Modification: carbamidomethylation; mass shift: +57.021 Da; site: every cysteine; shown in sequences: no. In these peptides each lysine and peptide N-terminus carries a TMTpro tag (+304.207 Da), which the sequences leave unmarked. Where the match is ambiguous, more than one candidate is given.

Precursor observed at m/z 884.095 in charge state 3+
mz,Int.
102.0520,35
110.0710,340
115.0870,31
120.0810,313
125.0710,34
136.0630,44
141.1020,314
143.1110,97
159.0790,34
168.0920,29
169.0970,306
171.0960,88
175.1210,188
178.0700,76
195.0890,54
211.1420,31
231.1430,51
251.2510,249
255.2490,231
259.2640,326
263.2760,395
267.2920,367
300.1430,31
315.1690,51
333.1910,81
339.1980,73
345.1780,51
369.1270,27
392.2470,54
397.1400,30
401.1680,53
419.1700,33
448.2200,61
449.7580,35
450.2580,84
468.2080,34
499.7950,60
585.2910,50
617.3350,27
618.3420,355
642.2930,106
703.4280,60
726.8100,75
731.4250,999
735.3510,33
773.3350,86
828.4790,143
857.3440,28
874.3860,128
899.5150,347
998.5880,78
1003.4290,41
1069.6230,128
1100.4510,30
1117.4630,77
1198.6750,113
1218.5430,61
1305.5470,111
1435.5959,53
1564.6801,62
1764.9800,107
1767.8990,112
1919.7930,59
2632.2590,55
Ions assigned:
y1	175.1210
y4	448.2200
y6	642.2930
y7	773.3350
y8	874.3860
y9	1003.4290
y10	1117.4630
y12	1305.5470
y13²⁺	726.8100
b1	392.2470
b3	618.3420
b4	731.4250
b5	828.4790
b6	899.5150
b7	998.5880
b8	1069.6230
b9	1198.6750
y10-NH3	1100.4510
y13-NH3	1435.5959
a4	703.4280
int(PA-CO)	141.1020
int(PA)	169.0970
int(GH)	195.0890
int(LP)	211.1420
H immonium	110.0710
F immonium	120.0810
Peptide call: SPELPAVAEFSTNETMGHSADR [99%]
Matched intensity: 58%
Neutral mass: 2649.263 Da
Specificity: one end was not made by the enzyme
Residues the ladder does not order: P2-E3, S11-T12, G17-H18, S19-D21

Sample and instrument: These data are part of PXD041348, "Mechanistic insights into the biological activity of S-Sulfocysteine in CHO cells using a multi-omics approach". The sample material stems from Cricetulus griseus. Sample conditions: run type: fraction series; strain: CHO-K1 GS; material: cells; extract: tryptic peptides, high pH reversed-phase fraction; fraction: fraction 2. Peptides were generated by digestion with trypsin. These spectra were measured on timsTOF Pro.